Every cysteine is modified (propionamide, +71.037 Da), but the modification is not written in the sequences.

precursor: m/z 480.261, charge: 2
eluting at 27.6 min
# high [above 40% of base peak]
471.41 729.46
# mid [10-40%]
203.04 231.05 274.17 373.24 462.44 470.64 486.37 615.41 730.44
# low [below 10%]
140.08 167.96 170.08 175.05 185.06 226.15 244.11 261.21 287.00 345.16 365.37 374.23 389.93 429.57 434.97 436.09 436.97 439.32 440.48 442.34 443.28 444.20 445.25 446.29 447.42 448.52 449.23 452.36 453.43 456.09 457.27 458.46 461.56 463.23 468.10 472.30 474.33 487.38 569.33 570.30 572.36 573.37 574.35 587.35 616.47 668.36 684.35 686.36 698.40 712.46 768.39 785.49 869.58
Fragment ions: [(729.46, "y6"), (471.41, "prec-H2O^2"), (231.05, "b2"), (373.24, "y3"), (730.44, "y6 13C"), (203.04, "a2"), (486.37, "y4"), (615.41, "y5"), (274.17, "y2"), (587.35, "b5"), (457.27, "b4-NH3"), (785.49, "b7"), (175.05, "y1"), (686.36, "b6"), (569.33, "b5-H2O"), (345.16, "b3"), (487.38, "y4 13C"), (768.39, "b7-NH3"), (616.47, "y5 13C"), (374.23, "y3 13C"), (668.36, "b6-H2O"), (712.46, "y6-NH3")]
Candidate: TENEIVVR
Confidence: 99%
Runners-up: -
Mods: none
Elemental formula: C40H70N12O15
Calculated mass: 958.5084 Da
Intensity explained: 67%
Bonds covered: 6 of 7
Source protein: Peptidase, M24 family (CD630_22610, Q185D0)
Position in protein: 521-528
Protein's organism: Clostridioides difficile
Observed mass: 958.507 Da
Residues the ladder does not order: T1-E2

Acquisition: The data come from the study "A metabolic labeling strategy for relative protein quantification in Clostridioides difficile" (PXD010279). Derived from Clostridioides difficile 630. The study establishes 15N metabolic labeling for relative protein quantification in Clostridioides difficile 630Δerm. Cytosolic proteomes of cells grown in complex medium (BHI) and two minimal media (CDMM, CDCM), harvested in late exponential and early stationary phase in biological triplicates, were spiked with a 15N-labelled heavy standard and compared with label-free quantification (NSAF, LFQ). Conditions of this sample: strain: 630Δerm; material: cells; extract: cytosolic protein fraction; medium: brain heart infusion (BHI) complex medium; time: late exponential phase; internal standard: 15N-labelled cells grown on 15N-CDCM. Digest: trypsin. Fragmentation by CID; spectra measured on LTQ Orbitrap Velos. Fragment masses are of low resolution, good to about 0.5 m/z.